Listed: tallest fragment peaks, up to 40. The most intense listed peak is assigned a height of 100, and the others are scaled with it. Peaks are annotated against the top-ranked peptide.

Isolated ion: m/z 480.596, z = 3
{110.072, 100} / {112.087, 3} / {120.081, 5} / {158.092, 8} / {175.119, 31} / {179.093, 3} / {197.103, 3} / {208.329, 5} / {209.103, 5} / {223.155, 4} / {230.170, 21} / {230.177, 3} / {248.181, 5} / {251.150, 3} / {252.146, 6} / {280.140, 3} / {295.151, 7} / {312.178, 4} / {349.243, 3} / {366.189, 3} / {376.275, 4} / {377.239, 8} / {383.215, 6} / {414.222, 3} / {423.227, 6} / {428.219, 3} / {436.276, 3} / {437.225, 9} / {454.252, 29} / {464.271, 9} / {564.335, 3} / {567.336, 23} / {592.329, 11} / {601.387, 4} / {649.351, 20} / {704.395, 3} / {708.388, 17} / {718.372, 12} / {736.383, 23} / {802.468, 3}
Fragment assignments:
- 110.072: immonium H
- 112.087: immonium R-NH3
- 120.081: immonium F
- 158.092: y1-NH3
- 175.119: y1
- 209.103: int AH
- 223.155: int HL-CO
- 230.170: tag ion
- 251.150: int HL
- 280.140: int AAH
- 295.151: y2-NH3
- 312.178: y2
- 349.243: a1
- 366.189: y3-NH3
- 377.239: b1
- 383.215: y3
- 428.219: b6-H2O^2
- 436.276: a2
- 437.225: b6^2
- 454.252: y4
- 464.271: b2
- 564.335: a3
- 567.336: y5
- 592.329: b3
- 649.351: b4
- 704.395: y6
- 708.388: a5
- 718.372: b5-H2O
- 736.383: b5
Possible identities:
* (+229.16)-FSQGSHLAAHR (prob. 99%)
Chemical formula: C60[13C]4H99N20[15N]O17 | Calculated monoisotopic mass: 1438.7632 Da | Explained intensity: 89% | Backbone bonds with an ion: 10 of 10 | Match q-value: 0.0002 | Organism: Homo sapiens | Neutral mass: 1438.766 Da | Order taken from the database: none

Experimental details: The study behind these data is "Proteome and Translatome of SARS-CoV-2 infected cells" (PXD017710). The biological source of the sample is Homo sapiens. Sample details: run type: fraction series; material: cells; fraction: 8. The proteins had been digested by trypsin. Acquisition details: instrument Q Exactive HF, fragmentation HCD.